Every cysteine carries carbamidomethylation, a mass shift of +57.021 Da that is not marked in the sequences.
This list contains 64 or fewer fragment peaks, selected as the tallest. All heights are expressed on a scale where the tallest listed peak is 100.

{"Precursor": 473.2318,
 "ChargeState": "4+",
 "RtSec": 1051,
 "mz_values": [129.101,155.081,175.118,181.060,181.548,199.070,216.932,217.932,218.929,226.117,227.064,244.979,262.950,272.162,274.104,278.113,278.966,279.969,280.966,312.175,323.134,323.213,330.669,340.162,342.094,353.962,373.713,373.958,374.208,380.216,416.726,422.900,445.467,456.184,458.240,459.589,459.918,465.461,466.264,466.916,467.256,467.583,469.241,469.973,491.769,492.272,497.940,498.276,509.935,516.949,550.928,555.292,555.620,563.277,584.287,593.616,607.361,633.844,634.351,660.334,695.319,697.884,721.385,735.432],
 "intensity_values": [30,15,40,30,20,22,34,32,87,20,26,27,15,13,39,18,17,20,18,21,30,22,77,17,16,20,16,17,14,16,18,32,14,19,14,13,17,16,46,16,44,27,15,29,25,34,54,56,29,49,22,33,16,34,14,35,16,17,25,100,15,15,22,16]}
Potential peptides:
#1 [-17.0265]-QDDGPQQRPPKPGGHHR (almost certain)
Chemical formula: C79H120N30O25; Matched intensity: 38%; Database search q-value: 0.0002; Taxon: Homo sapiens; Neutral mass: 1888.898 Da; Residues the ladder does not order: Q1-D2, P9-K11, G13-H15
Marked peaks:
| m/z | ion |
|---|---|
| 660.334 | y6 |
| 330.669 | y6^2+ |
| 498.276 | y13^3+ M+1 |
| 497.940 | y13^3+ |
| 516.949 | y14^3+ |
| 175.118 | y1 |
| 563.277 | y5 |
| 555.292 | y15^3+ |
| 422.900 | y11^3+ |
| 227.064 | b2 |
| 491.769 | y9^2+ |
| 634.351 | y11^2+ M+1 |
| 199.070 | a2 |
| 312.175 | y2 |
| 633.844 | y11^2+ |
| 380.216 | y10^3+ |
| 342.094 | b3 |
| 697.884 | y12^2+ |

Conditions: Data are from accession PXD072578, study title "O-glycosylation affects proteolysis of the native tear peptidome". The sample was sourced from Homo sapiens. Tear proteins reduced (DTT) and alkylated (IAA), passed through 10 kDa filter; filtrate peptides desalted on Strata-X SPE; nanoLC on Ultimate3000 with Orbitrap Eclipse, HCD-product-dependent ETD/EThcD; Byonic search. Sample details: material: tear fluid; extract: endogenous peptides (10 kDa filtrate). Enzyme: none (no digestion step). Fragmentation: HCD; instrument: Orbitrap Eclipse.